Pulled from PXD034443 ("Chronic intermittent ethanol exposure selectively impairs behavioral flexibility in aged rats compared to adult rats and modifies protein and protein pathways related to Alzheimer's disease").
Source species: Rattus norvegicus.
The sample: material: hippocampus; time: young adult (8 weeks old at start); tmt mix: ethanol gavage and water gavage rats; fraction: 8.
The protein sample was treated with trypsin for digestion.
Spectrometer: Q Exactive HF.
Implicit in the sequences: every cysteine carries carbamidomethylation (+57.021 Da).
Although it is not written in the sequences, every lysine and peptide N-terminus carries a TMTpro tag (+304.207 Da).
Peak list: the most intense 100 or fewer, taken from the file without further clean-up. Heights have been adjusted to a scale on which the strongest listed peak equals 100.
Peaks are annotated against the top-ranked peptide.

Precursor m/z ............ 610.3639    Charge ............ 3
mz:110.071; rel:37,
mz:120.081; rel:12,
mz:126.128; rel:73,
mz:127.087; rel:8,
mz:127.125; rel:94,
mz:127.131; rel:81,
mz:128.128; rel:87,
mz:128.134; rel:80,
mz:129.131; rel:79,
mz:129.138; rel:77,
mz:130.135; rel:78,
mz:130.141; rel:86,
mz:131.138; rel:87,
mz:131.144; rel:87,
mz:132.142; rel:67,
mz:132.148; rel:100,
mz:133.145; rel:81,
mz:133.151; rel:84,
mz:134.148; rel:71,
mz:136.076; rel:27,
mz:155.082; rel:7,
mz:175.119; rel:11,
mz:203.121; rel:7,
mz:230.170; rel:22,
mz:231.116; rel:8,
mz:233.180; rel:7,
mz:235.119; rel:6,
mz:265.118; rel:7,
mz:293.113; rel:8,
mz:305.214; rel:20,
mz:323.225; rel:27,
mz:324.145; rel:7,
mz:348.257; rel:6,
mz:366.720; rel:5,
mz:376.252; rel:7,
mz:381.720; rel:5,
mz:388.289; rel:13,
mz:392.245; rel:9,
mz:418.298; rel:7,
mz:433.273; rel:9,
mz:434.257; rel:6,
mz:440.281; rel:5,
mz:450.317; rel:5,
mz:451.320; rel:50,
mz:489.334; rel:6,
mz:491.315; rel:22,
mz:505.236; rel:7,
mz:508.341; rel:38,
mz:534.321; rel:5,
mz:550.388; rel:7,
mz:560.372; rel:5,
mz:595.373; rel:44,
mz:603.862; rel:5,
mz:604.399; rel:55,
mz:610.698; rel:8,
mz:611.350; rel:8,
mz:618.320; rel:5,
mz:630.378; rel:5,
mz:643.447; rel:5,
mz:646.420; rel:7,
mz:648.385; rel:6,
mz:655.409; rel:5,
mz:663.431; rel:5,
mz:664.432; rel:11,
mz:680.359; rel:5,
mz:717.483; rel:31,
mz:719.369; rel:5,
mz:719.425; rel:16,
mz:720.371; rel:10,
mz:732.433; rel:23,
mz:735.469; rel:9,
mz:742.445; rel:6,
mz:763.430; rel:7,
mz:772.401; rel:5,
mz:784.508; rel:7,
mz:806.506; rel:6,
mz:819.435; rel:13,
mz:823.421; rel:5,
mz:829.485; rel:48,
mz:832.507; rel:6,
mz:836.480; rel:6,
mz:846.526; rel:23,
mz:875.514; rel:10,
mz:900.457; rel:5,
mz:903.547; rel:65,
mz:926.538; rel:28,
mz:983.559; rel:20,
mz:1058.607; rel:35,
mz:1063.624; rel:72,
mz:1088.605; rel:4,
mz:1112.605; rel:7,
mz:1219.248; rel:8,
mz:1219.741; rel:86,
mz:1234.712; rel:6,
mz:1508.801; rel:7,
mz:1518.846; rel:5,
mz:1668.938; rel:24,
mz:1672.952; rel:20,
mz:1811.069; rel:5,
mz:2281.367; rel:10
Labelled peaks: {"132.148": "tag reporter", "127.125": "tag reporter", "131.138": "tag reporter", "128.128": "tag reporter", "131.144": "tag reporter", "130.141": "tag reporter", "133.151": "tag reporter", "127.131": "tag reporter", "133.145": "tag reporter", "128.134": "tag reporter", "129.131": "tag reporter", "130.135": "tag reporter", "129.138": "tag reporter", "126.128": "tag reporter", "134.148": "tag reporter", "132.142": "tag reporter", "903.547": "b6", "604.399": "b3", "451.320": "y1", "829.485": "y5", "595.373": "y3", "508.341": "y2", "110.071": "H immonium", "717.483": "b4", "926.538": "y6", "846.526": "b5", "732.433": "y4", "491.315": "b2", "305.214": "tag ion", "983.559": "y7", "719.425": "y11^2", "392.245": "b1", "127.087": "GP-CO internal", "155.082": "GP internal", "1112.605": "y8", "235.119": "PH internal", "1234.712": "b9", "366.720": "y4^2"}
Hits:
1. SVLLEGPPHSGK [99%]
Mods: only the fixed ones
Calculated mass: 1828.0704 Da
Precursor mass error: -0.3 ppm
Share of listed intensity explained: 73%
Protein match: Vesicle-fusing ATPase (Nsf, Q9QUL6)
Taxon: Rattus norvegicus
Measured neutral mass: 1828.070 Da
Specificity: one end was not made by the enzyme
Order taken from the database: none